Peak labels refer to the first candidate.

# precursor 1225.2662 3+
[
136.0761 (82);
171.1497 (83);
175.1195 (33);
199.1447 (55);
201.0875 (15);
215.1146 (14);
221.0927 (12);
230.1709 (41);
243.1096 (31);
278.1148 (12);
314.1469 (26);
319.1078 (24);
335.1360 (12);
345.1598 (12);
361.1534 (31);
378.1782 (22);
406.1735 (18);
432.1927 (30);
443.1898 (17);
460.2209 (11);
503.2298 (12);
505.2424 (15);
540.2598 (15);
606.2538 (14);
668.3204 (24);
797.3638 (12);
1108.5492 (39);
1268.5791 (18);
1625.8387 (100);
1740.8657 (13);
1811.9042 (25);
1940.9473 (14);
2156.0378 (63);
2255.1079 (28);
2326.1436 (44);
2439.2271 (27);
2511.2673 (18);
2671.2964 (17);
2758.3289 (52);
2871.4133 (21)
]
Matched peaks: y1 = 175.1195 | y4 = 540.2598 | y5 = 668.3204 | y6 = 797.3638 | y9 = 1108.5492 | y10 = 1268.5791 | y11 = 1625.8387 | y12 = 1740.8657 | y13 = 1811.9042 | y14 = 1940.9473 | y16 = 2156.0378 | y17 = 2255.1079 | y18 = 2326.1436 | y19 = 2439.2271 | b2 = 199.1447 | a2 = 171.1497 | AE internal = 201.0875 | YG internal = 221.0927 | GGGA internal = 243.1096 | YGG internal = 278.1148 | SC[Carbamidomethyl]A internal = 319.1078 | YGGG internal = 335.1360 | C[Carbamidomethyl]AL internal = 345.1598 | ISC[Carbamidomethyl] internal = 361.1534 | ISC[Carbamidomethyl]A internal = 432.1927 | Y immonium = 136.0761 | intact tag = 230.1709
Candidate sequences:
#1 VVYGGGAAEISC[Carbamidomethyl]ALAVSQEADK[TMT6plex]C[Carbamidomethyl]PTLEQYAMR 90%
Mods: carbamidomethylation on C12, a TMT 6/10/11-plex tag on K22 and carbamidomethylation on C23
Formula: C154[13C]4H254N41[15N]O52S3
Intensity explained: 78%
Bonds covered: 15 of 31
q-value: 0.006
Organism: Homo sapiens
Precursor neutral mass: 3672.777 Da
Order taken from the database: Y3-A13, S17-Q18, P24-L26, Y29-M31

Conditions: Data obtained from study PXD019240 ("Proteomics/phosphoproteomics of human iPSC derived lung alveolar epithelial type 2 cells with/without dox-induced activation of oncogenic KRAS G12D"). The specimen is from Homo sapiens. Sample conditions: strain: iPSC line with NKX2-1 GFP and SFTPC tdTomato reporters; material: iPSC-derived alveolar epithelial type 2 cells; genotype: doxycycline-inducible KRAS G12D in AAVS1; extract: whole proteome; tmt mix: doxycycline vs vehicle. Digestion of the proteins employed trypsin. The measurements were made on Q Exactive HF-X. Note that fragments of known charge are reported as if singly charged.